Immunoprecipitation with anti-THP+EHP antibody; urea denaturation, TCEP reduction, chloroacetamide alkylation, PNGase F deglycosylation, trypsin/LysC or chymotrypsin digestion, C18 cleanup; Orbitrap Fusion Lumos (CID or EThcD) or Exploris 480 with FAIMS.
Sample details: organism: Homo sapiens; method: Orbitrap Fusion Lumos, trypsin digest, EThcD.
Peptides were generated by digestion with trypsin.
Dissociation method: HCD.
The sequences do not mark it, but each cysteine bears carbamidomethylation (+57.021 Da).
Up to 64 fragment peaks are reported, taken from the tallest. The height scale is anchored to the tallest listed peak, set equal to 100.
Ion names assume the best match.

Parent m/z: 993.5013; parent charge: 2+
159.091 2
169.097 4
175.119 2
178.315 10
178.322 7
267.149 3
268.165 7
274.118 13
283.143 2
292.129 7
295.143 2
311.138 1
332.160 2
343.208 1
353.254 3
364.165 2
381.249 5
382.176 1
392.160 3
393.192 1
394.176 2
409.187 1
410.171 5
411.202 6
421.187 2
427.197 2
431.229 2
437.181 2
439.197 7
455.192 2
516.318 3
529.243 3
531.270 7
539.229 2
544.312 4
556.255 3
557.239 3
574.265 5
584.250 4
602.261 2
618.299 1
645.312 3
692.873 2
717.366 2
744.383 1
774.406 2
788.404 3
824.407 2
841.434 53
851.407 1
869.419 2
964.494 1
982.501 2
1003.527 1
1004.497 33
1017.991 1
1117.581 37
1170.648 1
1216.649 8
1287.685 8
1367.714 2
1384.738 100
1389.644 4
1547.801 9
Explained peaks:
175.119 y1 +R
531.270 y4 +PQM
645.312 y5 +N
744.383 y6 +V
841.434 y7 +P
1004.497 y8 +Y
1117.581 y9 +L
1216.649 y10 +V
1287.685 y11 +A
1384.738 y12 +P
692.873 y12(2+)
1547.801 y13 +Y
774.406 y13(2+)
292.129 b3 +GSF
439.197 b4 +F
602.261 b5 +Y
869.419 b8 +PAV
982.501 b9 +L
824.407 y7-NH3
1367.714 y12-NH3
274.118 b3-H2O
421.187 b4-H2O
584.250 b5-H2O
851.407 b8-H2O
964.494 b9-H2O
411.202 a4
574.265 a5
169.097 int. PA
267.149 int. FF-CO
268.165 int. PAV
283.143 int. FY-CO
295.143 int. FF
311.138 int. FY
332.160 int. YPA
364.165 int. SFF-H2O
381.249 int. PAVL
382.176 int. SFF
431.229 int. YPAV
544.312 int. PAVLY
Putative IDs:
1) GSFFYPAVLYPVNPQMR (very strong)
Modifications: none; Chemical formula: C95H136N22O23S; Theoretical neutral mass: 1984.9869 Da; Error: +0.6 ppm; Share of listed intensity explained: 84%; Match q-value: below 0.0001; Neutral mass: 1984.988 Da; Residues whose order the peaks leave open: G1-F3, P14-M16